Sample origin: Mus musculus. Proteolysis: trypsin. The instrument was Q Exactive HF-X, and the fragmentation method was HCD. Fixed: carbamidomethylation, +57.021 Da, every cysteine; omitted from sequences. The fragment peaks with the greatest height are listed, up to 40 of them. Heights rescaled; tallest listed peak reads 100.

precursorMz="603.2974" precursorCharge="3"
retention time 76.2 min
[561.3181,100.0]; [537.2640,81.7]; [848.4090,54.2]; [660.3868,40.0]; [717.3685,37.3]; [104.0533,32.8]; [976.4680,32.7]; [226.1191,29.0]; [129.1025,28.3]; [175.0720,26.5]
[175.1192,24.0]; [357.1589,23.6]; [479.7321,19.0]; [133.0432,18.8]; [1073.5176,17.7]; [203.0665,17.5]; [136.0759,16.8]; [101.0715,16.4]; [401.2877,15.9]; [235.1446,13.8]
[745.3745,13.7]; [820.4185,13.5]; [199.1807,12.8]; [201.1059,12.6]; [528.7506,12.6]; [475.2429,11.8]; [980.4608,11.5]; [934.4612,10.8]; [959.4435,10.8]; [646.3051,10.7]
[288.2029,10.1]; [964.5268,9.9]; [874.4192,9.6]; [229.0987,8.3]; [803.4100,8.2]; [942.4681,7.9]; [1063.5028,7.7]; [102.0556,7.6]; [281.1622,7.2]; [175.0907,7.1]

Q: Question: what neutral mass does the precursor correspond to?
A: The value is 1806.870 Da, the product of (m/z − 1.00728) and 3.

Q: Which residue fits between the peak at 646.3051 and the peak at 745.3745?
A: The step is 99.0694; valine (V) has residue mass 99.0684 and matches it.

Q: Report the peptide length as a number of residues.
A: Length: 15 residues.

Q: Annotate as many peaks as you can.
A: 175.1192 y_1, 288.2029 y_2, 401.2877 y_3, 561.3181 y_4, 281.1622 y_4 2+, 660.3868 y_5, 820.4185 y_6, 934.4612 y_7, 1063.5028 y_8, 803.4100 y_13 2+, 203.0665 b_2, 646.3051 b_6, 745.3745 b_7, 874.4192 b_8, 175.0720 a_2, 102.0556 E immonium, 133.0432 C(cam) immonium

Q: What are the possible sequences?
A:
1. DSDSKLVENCVCLLR - confident, 99%
Further peaks fit a co-eluting peptide: MPQMIENWR [z=2] - 229.0987 b_2, 357.1589 b_3, 475.2429 y_3, 717.3685 y_5, 848.4090 y_6, 976.4680 y_7, 1073.5176 y_8